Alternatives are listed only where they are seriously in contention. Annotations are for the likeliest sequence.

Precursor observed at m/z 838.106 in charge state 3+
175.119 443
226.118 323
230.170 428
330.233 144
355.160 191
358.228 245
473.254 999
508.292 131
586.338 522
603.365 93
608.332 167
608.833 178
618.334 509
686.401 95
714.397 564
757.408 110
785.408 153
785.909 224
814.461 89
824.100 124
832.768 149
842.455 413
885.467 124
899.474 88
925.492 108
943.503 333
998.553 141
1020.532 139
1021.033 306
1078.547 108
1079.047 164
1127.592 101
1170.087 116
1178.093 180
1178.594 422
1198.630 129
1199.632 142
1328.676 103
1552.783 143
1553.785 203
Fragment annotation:
175.119,y1
618.334,y5
508.292,y8++
608.332,y10++
785.408,y13++
1020.532,y17++
358.228,b1
473.254,b2
586.338,b3
714.397,b4
842.455,b5
943.503,b6
757.408,y6-NH3
885.467,y7-NH3
998.553,y8-NH3
1127.592,y9-NH3
1198.630,y10-NH3
1552.783,y13-NH3
925.492,b6-H2O
330.233,a1
686.401,a4
814.461,a5
226.118,internal PQ
355.160,internal PQE
230.170,intact tag
608.833,y10++ iso1
785.909,y13++ iso1
1021.033,y17++ iso1
1199.632,y10-NH3 iso1
1553.785,y13-NH3 iso1
Likeliest peptide: [+229.1629]-QDLQQTPQEAELQRPQFAR
Estimated confidence: 99%
Other candidates: nothing close
Calculated mass: 2511.3033 Da; Explained intensity: 83%; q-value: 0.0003; Observed mass: 2511.296 Da; Order not fixed by the main ion series: P7-E9, A10-E11, L12-R14, P15-A18

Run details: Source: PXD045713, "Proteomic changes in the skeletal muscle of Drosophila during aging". This sample is of Drosophila melanogaster origin. Experimental condition: run type: fraction series; strain: w1118; material: thorax (skeletal muscle), male; mixed conditions: age 1 week and 8 weeks; fraction: 3. Cleavage enzyme: trypsin. Fragmentation: HCD; instrument: Orbitrap Fusion.